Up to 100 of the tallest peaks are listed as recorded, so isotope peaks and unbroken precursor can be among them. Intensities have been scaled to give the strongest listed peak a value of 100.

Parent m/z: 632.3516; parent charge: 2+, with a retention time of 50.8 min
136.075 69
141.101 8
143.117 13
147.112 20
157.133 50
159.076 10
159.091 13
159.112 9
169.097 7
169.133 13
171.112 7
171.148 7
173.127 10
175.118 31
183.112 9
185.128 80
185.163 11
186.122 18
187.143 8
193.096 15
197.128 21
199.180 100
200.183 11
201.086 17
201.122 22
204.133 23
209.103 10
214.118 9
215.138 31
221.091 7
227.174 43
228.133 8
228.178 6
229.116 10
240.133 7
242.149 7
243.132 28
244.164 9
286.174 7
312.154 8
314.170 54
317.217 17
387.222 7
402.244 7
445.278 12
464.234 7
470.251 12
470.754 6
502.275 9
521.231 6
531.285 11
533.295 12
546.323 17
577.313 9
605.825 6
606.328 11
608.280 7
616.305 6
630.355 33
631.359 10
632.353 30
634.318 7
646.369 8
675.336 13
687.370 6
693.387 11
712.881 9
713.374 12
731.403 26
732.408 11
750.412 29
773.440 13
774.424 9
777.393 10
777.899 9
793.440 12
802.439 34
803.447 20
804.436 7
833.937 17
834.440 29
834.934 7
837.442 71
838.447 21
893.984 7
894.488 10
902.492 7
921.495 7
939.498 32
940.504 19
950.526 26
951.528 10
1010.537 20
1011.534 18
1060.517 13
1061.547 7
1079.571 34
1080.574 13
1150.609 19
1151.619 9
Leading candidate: LAGTQFIDTLK[Carbamidomethyl]
Confidence: likely, 65%
Other contenders: LAGTQFID[Carbamidomethyl]TLK - long shot, 5%
Measured neutral mass: 1262.689 Da
Fragment assignments, assuming the first: 157.133: a2, 185.128: b2, 186.122: y1-18, 204.133: y1, 242.149: b3, 317.217: y2, 531.285: y9-18^2, 533.295: y4, 646.369: y5, 731.403: b7, 732.408: b7+i, 793.440: y6, 921.495: y7, 1061.547: y9-18, 1079.571: y9, 1080.574: y9+i, 1150.609: y10, 1151.619: y10+i

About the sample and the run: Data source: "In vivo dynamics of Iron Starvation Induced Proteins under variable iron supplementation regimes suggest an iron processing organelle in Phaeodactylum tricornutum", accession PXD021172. Organism of origin: Phaeodactylum tricornutum. The study follows the in vivo localisation of fluorescently tagged iron starvation induced proteins in the diatom Phaeodactylum tricornutum under different iron sources and iron status. A global proteomic analysis compared iron-deficient cells with iron-deficient cells exposed to the siderophore-analogue gallium-desferrichrome (Ga(III)-DFCH) to identify cellular responses to siderophores. The sample: material: cells. Cleavage enzyme: trypsin. Recorded on Q Exactive Plus.